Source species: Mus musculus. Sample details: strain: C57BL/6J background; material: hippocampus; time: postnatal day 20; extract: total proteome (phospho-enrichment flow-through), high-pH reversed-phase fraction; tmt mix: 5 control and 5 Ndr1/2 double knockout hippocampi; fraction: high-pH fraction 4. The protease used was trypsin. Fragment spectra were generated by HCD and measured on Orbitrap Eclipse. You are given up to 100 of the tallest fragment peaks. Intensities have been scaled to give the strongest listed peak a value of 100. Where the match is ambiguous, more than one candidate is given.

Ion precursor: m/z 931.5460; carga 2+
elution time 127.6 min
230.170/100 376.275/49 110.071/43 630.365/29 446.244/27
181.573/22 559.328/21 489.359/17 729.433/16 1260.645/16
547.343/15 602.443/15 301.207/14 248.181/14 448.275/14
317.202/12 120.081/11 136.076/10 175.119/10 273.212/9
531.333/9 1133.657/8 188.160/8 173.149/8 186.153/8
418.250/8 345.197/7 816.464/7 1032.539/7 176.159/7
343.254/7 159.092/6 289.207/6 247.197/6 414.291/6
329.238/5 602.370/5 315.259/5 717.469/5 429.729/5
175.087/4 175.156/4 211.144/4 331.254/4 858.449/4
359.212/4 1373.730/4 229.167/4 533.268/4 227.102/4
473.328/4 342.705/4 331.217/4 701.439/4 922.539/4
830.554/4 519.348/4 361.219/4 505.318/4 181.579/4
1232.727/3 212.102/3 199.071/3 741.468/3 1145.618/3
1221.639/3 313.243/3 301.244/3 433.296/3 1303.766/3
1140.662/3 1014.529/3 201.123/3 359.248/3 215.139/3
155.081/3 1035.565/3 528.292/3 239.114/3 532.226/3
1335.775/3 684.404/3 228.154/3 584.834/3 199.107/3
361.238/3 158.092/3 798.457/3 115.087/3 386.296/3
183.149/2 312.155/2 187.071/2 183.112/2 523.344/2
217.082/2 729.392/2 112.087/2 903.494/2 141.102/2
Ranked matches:
1) [TMT6plex]-SELAVSSELDLLK[TMT6plex]	0.99
Mods: a TMT 6/10/11-plex tag on the N-terminus and a TMT 6/10/11-plex tag on K13 | Formula: C77[13C]8H146N16[15N]2O27 | Calculated mass: 1861.0814 Da | Error: -2.1 ppm | Matched intensity: 50% | Backbone bonds with an ion: 12 of 12 | Protein's organism: Mus musculus | Observed mass: 1861.077 Da | Residues whose order the peaks leave open: none
Annotation: 376.275 (y1) | 489.359 (y2) | 602.443 (y3) | 717.469 (y4) | 830.554 (y5) | 1133.657 (y8) | 1232.727 (y9) | 1303.766 (y10) | 317.202 (b1) | 446.244 (b2) | 559.328 (b3) | 630.365 (b4) | 729.433 (b5) | 816.464 (b6) | 903.494 (b7) | 1032.539 (b8) | 1145.618 (b9) | 1260.645 (b10) | 1373.730 (b11) | 359.248 (y1-NH3) | 798.457 (b6-H2O) | 1014.529 (b8-H2O) | 289.207 (a1) | 418.250 (a2) | 531.333 (a3) | 602.370 (a4) | 701.439 (a5) | 922.539 (prec-H2O 2+) | 230.170 (intact tag)